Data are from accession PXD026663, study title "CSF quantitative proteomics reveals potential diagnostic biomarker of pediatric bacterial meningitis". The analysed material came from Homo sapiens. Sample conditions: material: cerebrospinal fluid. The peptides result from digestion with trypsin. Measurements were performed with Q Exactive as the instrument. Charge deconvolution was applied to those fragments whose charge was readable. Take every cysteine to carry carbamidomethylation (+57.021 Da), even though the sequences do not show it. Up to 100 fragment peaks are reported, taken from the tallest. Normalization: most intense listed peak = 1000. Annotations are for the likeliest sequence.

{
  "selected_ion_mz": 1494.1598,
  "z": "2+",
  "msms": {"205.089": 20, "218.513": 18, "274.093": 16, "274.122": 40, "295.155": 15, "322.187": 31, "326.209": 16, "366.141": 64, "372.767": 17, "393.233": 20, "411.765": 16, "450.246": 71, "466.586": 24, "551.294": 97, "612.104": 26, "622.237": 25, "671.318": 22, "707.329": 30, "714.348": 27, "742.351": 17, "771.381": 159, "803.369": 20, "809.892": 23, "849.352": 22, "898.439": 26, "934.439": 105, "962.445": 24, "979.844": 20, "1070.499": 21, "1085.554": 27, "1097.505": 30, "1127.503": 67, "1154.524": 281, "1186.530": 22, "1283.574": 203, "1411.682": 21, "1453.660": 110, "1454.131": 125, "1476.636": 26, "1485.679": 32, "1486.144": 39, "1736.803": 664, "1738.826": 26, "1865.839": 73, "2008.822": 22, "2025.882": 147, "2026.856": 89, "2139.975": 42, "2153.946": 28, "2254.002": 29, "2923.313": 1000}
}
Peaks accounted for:
m/z 322.187: y2
m/z 450.246: y4
m/z 551.294: y5
m/z 714.348: y6
m/z 771.381: y7
m/z 934.439: y8
m/z 1097.505: y9
m/z 1154.524: y10
m/z 1283.574: y11
m/z 1411.682: y12
m/z 1736.803: y15
m/z 1865.839: y16
m/z 2025.882: y17
m/z 274.122: b2
m/z 622.237: b6
m/z 849.352: b8
m/z 962.445: b9
m/z 2008.822: y17-NH3
m/z 671.318: b7-CH4SO
m/z 898.439: b9-CH4SO
Peptide matches:
1) LCM(+15.99)GSGLNLCEPNNKEGYYGYTGAFR (firm)
PTMs: oxidation on M3; Chemical formula: C128H191N35O42S3; Precursor error: +0.1 ppm; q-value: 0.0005; Residues the ladder does not order: L1-C2, M3-G6, L7-N8, P12-N14, G23-A24, F25-R26